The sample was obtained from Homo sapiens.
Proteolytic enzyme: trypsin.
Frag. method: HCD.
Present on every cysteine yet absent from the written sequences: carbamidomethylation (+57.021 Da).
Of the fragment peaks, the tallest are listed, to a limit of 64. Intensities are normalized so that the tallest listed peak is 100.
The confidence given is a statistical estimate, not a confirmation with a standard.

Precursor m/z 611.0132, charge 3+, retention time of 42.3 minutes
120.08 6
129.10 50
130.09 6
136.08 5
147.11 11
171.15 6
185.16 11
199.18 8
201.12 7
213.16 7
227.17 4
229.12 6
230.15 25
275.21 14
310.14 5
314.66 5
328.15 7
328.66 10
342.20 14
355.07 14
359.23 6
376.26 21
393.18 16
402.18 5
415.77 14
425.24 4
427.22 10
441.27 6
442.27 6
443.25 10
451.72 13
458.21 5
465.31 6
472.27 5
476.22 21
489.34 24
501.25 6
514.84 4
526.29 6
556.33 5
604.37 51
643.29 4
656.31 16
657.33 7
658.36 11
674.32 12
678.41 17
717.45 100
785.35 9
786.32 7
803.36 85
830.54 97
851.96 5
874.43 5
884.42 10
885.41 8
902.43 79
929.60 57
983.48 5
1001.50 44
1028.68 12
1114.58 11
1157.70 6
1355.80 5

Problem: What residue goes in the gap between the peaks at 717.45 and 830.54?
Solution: Gap of 113.09 observed, consistent with residue mass 113.08 for leucine or isoleucine (L/I).

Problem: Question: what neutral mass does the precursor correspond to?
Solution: 1830.018 Da, found by subtracting 1.00728 from the m/z and multiplying the difference by 3.

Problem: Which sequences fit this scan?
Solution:
  KMSEPTEVVILDITKK: firm, 99%

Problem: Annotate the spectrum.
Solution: y_1-H2O 129.10, y_1-NH3 130.09, y_1 147.11, VI-CO internal 185.16, IL-CO internal 199.18, EV-CO internal 201.12, VI internal 213.16, IL internal 227.17, EV internal 229.12, TK internal 230.15, y_2 275.21, EPT-H2O internal 310.14, EPT internal 328.15, b_6-H2O^2+ 328.66, ILD internal 342.20, y_6^2+ 359.23, y_3 376.26, b_7-H2O^2+ 393.18, b_7^2+ 402.18, y_7^2+ 415.77, PTEV internal 427.22, EVVI internal 441.27, LDIT internal 443.25, b_8^2+ 451.72, b_4-H2O 458.21, y_8^2+ 465.31, b_4 476.22, y_4 489.34, b_9^2+ 501.25, y_9^2+ 514.84, PTEVV internal 526.29, y_5 604.37, b_6-H2O 656.31, b_6 674.32, y_12^2+ 678.41, y_6 717.45, b_7-H2O 785.35, b_7 803.36, y_7 830.54, y_15^2+ 851.96, a_8 874.43, b_8-H2O 884.42, b_8-NH3 885.41, b_8 902.43, y_8 929.60, b_9-H2O 983.48, b_9 1001.50, y_9 1028.68, b_10 1114.58, y_12 1355.80